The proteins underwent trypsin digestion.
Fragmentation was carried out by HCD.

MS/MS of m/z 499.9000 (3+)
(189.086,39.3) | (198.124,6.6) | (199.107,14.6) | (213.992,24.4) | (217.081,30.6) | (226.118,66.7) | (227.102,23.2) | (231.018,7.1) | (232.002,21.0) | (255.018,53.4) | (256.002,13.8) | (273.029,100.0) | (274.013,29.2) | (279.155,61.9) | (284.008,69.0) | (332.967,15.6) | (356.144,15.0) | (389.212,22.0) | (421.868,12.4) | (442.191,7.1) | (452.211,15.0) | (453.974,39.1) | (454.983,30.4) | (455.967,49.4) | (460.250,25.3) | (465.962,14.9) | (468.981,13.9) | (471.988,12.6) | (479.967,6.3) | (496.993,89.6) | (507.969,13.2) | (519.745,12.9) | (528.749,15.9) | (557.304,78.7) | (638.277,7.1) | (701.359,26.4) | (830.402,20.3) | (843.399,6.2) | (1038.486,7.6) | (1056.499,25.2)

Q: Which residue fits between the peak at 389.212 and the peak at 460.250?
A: The distance between the peaks is 71.038, which fits the residue mass of alanine (A), 71.037.

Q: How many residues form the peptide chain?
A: The peptide has 15 residues.

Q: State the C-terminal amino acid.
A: Lysine, symbol K.

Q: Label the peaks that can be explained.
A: 189.086: a2, 217.081: b2, 226.118: int. PAG, 279.155: y6++, 356.144: int. PEE, 389.212: y4, 442.191: b4, 452.211: int. EPQP, 460.250: y5, 519.745: y11-H2O++, 528.749: y11++, 557.304: y6, 638.277: int. PQPEEG, 701.359: y8, 830.402: y9, 1038.486: y11-H2O, 1056.499: y11

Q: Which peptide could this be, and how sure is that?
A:
  SEPQPEEGSPAGGQK (prob. 99%)